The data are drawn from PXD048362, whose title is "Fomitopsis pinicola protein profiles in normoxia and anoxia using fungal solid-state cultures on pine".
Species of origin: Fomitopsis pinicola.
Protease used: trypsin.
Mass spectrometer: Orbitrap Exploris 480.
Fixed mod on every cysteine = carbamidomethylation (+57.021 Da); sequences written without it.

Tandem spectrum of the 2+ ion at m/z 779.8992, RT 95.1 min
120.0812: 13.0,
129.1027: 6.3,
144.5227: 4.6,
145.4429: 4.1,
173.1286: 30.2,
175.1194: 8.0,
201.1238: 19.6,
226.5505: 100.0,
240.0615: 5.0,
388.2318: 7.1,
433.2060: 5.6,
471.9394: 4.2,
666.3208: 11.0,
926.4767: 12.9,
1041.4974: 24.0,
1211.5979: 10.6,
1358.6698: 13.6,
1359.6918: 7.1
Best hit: TVFGIDFIYDNVR 0.99
Mods: none; Chemical formula: C73H107N17O21; Calculated mass: 1557.7827 Da; Precursor error: +0.7 ppm; Bonds covered: 7 of 12; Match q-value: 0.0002; Observed mass: 1557.784 Da
What each peak is: imm(F) 120.0812 | a2 173.1286 | y1 175.1194 | b2 201.1238 | y3 388.2318 | internal FGID 433.2060 | y5 666.3208 | y7 926.4767 | y8 1041.4974 | y10 1211.5979 | y11 1358.6698